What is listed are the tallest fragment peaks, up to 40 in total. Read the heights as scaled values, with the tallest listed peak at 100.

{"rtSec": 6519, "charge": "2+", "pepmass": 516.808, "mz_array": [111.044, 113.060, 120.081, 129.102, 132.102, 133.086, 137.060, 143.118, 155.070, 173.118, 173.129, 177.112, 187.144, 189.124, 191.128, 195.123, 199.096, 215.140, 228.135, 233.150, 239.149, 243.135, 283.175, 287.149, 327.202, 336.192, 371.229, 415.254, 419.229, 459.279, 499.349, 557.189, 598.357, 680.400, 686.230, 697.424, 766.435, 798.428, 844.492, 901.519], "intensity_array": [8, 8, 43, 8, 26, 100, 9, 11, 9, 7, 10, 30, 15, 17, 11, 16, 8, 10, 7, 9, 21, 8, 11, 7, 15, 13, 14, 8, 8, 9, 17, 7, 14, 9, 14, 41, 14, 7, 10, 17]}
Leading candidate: KELNLVFGL, almost certain, 98%
Modified residues: none | Molecular formula: C49H81N11O13 | Monoisotopic mass: 1031.6015 Da | Explained intensity: 35% | Protein's organism: Homo sapiens | Residues the ladder does not order: K1-L3, N4-L5
Identified fragments: Imm-F (120.081), y1 (132.102), y2 (189.124), internal NLV (327.202), y3 (336.192), b3 (371.229), b5 (598.357), b6-NH3 (680.400), b6 (697.424), b7 (844.492), b8 (901.519)

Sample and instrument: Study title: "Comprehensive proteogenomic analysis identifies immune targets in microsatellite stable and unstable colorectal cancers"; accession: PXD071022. Species: Homo sapiens. Recorded for this sample: material: primary tumor tissue (colon); clinical group: colorectal adenocarcinoma; extract: HLA class I peptides (W6/32 immunoprecipitation). These peptides were analyzed without prior protease digestion. Data acquired on Orbitrap Ascend.